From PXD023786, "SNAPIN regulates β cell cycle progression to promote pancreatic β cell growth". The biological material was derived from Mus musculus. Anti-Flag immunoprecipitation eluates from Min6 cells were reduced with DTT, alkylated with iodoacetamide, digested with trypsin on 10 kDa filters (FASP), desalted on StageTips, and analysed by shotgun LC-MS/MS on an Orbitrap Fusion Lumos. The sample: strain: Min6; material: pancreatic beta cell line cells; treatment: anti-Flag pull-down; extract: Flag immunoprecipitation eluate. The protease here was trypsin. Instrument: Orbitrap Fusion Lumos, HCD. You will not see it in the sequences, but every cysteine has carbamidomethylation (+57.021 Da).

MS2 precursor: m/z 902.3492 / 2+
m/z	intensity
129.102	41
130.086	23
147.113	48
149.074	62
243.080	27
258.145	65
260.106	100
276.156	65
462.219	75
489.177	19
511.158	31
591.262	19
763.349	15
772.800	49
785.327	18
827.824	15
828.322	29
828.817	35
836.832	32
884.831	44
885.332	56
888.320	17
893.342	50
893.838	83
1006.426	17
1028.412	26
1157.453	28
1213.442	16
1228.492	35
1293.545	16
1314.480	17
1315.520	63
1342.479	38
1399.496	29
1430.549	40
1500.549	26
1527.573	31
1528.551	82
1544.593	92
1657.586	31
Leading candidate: MQNDSAENETAEGEEK + a sodium ion in place of a proton (+21.982 Da) (site open) (confidence 90%)
Protein's organism: Mus musculus
Identified fragments:
129.102	41	y(1)-H2O
130.086	23	y(1)-NH3
147.113	48	y(1)
149.074	62	?
243.080	27	b(2)-NH3
258.145	65	y(2)-H2O
260.106	100	b(2)
276.156	65	y(2)
462.219	75	y(4)
489.177	19	b(4)
511.158	31	?
591.262	19	y(5)
763.349	15	y(7)
772.800	49	y(14)++
785.327	18	?
827.824	15	y(15)-H2O++
828.322	29	y(15)-NH3++
828.817	35	y(15)-NH3++ isotope
836.832	32	y(15)++
884.831	44	?
885.332	56	?
888.320	17	?
893.342	50	precursor-H2O++
893.838	83	precursor-NH3++
1006.426	17	y(9)
1028.412	26	?
1157.453	28	y(10)
1213.442	16	b(11)
1228.492	35	y(11)
1293.545	16	?
1314.480	17	a(12)
1315.520	63	y(12)
1342.479	38	b(12)
1399.496	29	b(13)
1430.549	40	y(13)
1500.549	26	a(14)
1527.573	31	y(14)-NH3
1528.551	82	b(14)
1544.593	92	y(14)
1657.586	31	b(15)